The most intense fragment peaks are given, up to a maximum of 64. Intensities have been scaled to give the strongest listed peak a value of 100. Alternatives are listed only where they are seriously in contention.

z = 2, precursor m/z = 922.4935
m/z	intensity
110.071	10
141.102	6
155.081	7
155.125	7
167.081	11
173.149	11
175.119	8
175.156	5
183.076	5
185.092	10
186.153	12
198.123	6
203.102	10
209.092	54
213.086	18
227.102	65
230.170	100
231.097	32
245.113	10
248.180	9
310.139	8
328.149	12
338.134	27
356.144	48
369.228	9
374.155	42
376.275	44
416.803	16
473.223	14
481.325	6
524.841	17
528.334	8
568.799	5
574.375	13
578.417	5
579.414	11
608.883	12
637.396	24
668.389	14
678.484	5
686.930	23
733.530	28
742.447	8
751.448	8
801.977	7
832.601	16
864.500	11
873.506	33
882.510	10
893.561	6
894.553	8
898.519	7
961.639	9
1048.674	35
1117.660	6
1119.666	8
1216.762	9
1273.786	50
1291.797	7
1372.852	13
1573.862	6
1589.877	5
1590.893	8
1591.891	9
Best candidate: [+42.0106]-TTEVGS[+79.9663]VSEVK[+229.1629]K[+229.1629] (prob. 99%)
Modifications: acetylation on the N-terminus, phosphorylation on S6, a TMT 6/10/11-plex tag on K11 and a TMT 6/10/11-plex tag on K12
Calculated monoisotopic mass: 1842.9746 Da
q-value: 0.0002
Protein match: Band 4.1-like protein 2 (EPB41L2, O43491)
Location: 2-13
Precursor neutral mass: 1842.972 Da
Peak identities:
230.170: intact tag
227.102: b(2)-H2O
1273.786: y(8)-H3PO4
356.144: b(3)-H2O
376.275: y(1)
374.155: b(3)
1048.674: y(5)
873.506: p-H3PO4++
231.097: int TE
733.530: y(2)
637.396: y(8)-H3PO4++
686.930: y(9)-H3PO4++
213.086: int TE-H2O
832.601: y(3)
473.223: b(4)
1372.852: y(9)-H3PO4
574.375: y(6)++
608.883: y(7)-H3PO4++
203.102: int TE-CO
245.113: b(2)
961.639: y(4)
1216.762: y(7)-H3PO4
751.448: y(10)-H3PO4++
801.977: y(11)-H3PO4++

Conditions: Source species: Homo sapiens. Sample details: strain: HuCCT1; material: biliary tract cancer cells; extract: IMAC phosphopeptide enrichment. Peptides were produced with trypsin as the protease. Source instrument: Q Exactive.